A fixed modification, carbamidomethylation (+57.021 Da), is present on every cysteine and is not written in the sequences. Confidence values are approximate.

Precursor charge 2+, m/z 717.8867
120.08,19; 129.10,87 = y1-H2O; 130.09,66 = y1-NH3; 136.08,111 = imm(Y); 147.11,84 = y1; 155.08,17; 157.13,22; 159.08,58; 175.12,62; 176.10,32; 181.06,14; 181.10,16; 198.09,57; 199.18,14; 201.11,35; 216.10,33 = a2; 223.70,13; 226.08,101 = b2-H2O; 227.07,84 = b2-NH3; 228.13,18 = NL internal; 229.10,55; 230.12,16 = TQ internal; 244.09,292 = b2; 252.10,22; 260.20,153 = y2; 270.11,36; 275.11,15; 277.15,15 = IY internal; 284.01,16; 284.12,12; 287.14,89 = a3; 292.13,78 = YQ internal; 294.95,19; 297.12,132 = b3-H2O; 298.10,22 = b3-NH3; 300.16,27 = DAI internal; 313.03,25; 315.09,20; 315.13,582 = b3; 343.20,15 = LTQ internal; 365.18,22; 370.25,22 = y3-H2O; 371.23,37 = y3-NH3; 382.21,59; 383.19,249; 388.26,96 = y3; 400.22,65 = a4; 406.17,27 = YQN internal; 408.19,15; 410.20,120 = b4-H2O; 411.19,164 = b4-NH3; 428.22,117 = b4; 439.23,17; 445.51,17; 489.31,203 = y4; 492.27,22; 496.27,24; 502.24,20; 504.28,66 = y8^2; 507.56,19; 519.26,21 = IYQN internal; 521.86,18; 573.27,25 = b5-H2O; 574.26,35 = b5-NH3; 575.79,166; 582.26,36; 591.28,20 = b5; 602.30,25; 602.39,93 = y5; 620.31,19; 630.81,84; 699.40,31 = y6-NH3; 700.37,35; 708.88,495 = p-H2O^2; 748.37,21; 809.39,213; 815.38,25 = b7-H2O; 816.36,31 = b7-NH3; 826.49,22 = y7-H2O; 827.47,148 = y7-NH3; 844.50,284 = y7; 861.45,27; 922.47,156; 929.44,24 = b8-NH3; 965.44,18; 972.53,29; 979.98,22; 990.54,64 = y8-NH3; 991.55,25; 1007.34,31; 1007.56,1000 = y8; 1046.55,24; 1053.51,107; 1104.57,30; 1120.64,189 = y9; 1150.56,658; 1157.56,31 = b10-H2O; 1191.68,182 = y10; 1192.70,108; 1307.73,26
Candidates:
* QDAIYQNLTQLK | 99%
Calculated monoisotopic mass: 1433.7514 Da; Matched intensity: 66%; Neutral mass: 1433.759 Da; Residues whose order the peaks leave open: Q1-D2, Q6-N7

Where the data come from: Origin (species): Homo sapiens. Fragmentation = HCD.